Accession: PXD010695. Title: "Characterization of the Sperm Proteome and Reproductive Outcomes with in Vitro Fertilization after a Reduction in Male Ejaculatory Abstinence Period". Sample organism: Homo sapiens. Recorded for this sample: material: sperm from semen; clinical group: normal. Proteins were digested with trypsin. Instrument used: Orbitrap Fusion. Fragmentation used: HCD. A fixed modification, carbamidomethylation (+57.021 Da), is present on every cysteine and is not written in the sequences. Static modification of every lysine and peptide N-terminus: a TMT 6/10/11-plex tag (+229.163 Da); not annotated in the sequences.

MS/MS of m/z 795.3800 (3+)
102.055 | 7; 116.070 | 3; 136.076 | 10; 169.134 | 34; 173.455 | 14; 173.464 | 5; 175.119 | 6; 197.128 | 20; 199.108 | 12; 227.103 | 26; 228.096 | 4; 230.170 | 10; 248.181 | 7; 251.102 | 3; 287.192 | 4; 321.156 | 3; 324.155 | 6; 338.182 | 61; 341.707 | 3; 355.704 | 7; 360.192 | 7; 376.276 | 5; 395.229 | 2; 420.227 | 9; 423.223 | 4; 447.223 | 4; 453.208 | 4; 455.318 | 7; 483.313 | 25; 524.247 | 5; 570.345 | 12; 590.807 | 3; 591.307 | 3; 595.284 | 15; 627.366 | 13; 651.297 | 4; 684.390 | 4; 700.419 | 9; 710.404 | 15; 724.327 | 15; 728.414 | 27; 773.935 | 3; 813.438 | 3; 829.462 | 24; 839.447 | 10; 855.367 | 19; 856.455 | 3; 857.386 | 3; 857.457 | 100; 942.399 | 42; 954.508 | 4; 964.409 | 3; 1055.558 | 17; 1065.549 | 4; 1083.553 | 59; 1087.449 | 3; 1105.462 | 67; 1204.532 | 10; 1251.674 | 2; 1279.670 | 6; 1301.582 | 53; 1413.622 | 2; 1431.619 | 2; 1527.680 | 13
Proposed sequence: GPVSGTEPEPVYSMEAADYR
Assignment confidence: 99%
Elemental formula: C101[13C]4H159N24[15N]O36S
Calculated monoisotopic mass: 2383.1205 Da
Error: -1.0 ppm
Bond coverage: 18 of 19
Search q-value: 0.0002
Order taken from the database: P2-V3
Peak labels: 175.12 (y_1), 338.18 (y_2), 453.21 (y_3), 524.25 (y_4), 595.28 (y_5), 724.33 (y_6), 855.37 (y_7), 942.40 (y_8), 1105.46 (y_9), 1204.53 (y_10), 1301.58 (y_11), 651.30 (y_11²⁺), 1527.68 (y_13), 287.19 (b_1), 483.31 (b_3), 570.35 (b_4), 627.37 (b_5), 728.41 (b_6), 857.46 (b_7), 954.51 (b_8), 1083.55 (b_9), 1279.67 (b_11), 321.16 (y_2-NH3), 1087.45 (y_9-H2O), 710.40 (b_6-H2O), 839.45 (b_7-H2O), 1065.55 (b_9-H2O), 455.32 (a_3), 700.42 (a_6), 829.46 (a_7), 1055.56 (a_9), 1251.67 (a_11), 169.13 (internal PV-CO), 197.13 (internal PV), 199.11 (internal EP-CO), 227.10 (internal EP), 251.10 (internal YS), 324.16 (internal PEP), 360.19 (internal PVY), 423.22 (internal PEPV), 447.22 (internal PVYS), 102.06 (E immonium), 136.08 (Y immonium), 230.17 (intact tag)